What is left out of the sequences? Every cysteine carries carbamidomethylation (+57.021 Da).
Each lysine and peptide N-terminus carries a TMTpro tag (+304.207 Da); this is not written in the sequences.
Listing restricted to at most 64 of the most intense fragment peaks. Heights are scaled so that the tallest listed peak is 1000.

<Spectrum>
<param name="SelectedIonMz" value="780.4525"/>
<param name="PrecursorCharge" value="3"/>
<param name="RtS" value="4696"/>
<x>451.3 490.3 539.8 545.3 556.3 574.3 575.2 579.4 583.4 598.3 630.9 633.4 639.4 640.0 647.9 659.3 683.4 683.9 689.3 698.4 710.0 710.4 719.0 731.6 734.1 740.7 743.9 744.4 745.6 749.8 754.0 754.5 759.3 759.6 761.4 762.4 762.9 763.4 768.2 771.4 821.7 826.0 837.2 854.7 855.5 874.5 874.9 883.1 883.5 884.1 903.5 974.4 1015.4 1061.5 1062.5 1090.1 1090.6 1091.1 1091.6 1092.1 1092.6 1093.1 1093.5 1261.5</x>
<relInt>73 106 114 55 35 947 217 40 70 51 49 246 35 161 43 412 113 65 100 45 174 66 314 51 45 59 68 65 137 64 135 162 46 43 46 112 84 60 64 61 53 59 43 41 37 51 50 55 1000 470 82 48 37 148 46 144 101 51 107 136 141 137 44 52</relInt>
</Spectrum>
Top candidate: KIEVSLSAITDPSTGGR
Certainty: near certain
Also possible: none found
Modified residues: only the fixed ones
Precursor error: +0.1 ppm
Share of listed intensity explained: 48%
Bonds covered: 8 of 16
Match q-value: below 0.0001
Stretches of unproven order: K1-I2, S5-L6, I9-T10, P12-R17
Peak labels: 883.5 b11^2+, 574.3 y6, 719.0 b8^2+, 575.2 y6 iso1, 710.0 b8-18^2+, 640.0 b6^2+, 1061.5 y11, 745.6 y15^2+, 539.8 b4^2+, 683.4 b7^2+, 490.3 b3^2+, 689.3 y7, 903.5 y9, 826.0 b10^2+, 1261.5 y13, 974.4 y10, 1062.5 y11 iso1, 556.3 y6-18

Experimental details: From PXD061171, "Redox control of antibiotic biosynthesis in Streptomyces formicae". Origin (species): Streptomyces formicae. Sample details: material: whole-cell biomass; medium: SFM agar; time: 5 days growth. Proteolytic enzyme: trypsin. Mass spectrometer Orbitrap Eclipse, fragmentation CID. Fragment m/z values are accurate only to about 0.5.